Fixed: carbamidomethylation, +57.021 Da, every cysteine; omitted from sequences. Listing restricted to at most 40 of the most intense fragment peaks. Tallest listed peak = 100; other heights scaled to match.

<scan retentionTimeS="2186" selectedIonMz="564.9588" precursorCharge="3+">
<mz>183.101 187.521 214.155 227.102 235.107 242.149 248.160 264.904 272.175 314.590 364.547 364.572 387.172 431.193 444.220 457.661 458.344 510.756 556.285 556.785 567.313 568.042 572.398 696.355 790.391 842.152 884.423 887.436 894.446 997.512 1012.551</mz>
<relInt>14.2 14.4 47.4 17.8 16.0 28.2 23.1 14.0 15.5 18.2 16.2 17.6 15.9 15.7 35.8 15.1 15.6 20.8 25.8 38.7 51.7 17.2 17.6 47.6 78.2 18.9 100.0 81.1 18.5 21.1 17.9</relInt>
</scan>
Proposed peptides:
  IWRPTDDIEGVYTK | highly likely, 90%
Error: +1.6 ppm | Explained intensity: 38% | Cleavages seen: 5 of 13 | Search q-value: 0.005 | From protein: GB1/RHD3-type G domain-containing protein (SEY1, G0RYQ1) | Residues: 627-640 | Stretches of unproven order: W2-D7, G10-Y12, T13-K14
What each peak is: 884.423 -> b7, 790.391 -> y13^2, 567.313 -> y5, 696.355 -> y6, 248.160 -> y2, 997.512 -> b8, 272.175 -> a2

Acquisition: Sample source (organism): Thermochaetoides thermophila. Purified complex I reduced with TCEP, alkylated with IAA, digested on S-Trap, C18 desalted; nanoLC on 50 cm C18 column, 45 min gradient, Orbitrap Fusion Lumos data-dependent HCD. The protease here was trypsin. Acquired on Orbitrap Fusion Lumos with HCD.